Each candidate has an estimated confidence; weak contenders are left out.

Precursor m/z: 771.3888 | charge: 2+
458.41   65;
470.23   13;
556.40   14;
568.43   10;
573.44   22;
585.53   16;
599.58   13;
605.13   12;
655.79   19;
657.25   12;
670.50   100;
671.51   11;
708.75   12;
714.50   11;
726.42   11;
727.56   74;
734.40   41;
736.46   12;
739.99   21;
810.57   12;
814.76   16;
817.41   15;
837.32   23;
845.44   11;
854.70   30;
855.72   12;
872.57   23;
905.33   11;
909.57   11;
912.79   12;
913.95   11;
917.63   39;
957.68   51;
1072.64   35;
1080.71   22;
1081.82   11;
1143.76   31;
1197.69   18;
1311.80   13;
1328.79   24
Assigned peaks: 458.41: y4 | 573.44: y5 +D | 670.50: y6 +P | 957.68: y8 +WT | 1072.64: y9 +D | 1143.76: y10 +A | 1328.79: y12 +GQ | 714.50: y13(2+) +V | 470.23: b5 | 585.53: b6 +D | 872.57: b8 +WT | 1197.69: b11 +PDL | 556.40: y5-17 | 1311.80: y12-17 | 568.43: b6-17 | 671.51: y6 iso1
Rank 1: (cam)-GVGQADWTPDLGLR, probability 80%

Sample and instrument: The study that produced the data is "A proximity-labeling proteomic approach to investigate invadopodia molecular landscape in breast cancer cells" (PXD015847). Sample species: Homo sapiens. Experimental condition: strain: MDA-MB-231; material: cells; extract: avidin pulldown of biotinylated proteins. Digestion was done with trypsin. Measured on LTQ Orbitrap Velos. Fragment tolerance: 0.5 m/z.